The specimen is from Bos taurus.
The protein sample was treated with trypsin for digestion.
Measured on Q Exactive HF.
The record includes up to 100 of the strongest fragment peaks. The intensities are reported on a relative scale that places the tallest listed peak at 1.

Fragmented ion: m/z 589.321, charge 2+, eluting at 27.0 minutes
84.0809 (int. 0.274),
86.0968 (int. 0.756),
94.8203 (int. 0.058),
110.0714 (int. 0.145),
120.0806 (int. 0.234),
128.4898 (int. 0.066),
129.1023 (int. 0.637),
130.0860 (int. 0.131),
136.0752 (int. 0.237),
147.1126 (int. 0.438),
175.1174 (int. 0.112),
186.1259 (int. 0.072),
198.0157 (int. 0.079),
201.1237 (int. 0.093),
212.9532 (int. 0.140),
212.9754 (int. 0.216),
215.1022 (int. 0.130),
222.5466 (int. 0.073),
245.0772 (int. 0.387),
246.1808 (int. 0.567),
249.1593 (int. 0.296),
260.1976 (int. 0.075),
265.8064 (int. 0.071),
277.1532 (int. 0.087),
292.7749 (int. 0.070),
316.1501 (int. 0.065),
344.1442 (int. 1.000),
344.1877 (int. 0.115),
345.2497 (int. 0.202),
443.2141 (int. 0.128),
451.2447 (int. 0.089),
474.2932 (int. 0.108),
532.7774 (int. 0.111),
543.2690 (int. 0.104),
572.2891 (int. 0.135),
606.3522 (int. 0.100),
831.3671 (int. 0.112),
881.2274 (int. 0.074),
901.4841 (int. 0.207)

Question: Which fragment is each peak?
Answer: y1 +K = 147.11, y2 +I = 260.20, y5 +AQF = 606.35, y8 +ASH = 901.48, y8(2+) = 451.24, y9(2+) +Y = 532.78, b2 +LY = 277.15, b5 +ASH = 572.29, y1-18 = 129.10, y1-17 = 130.09, a2 = 249.16, immonium K-17 = 84.08, immonium L/I = 86.10, immonium H = 110.07, immonium F = 120.08, immonium Y = 136.08

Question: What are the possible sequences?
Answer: LYASHAQFIK
Probability: 98%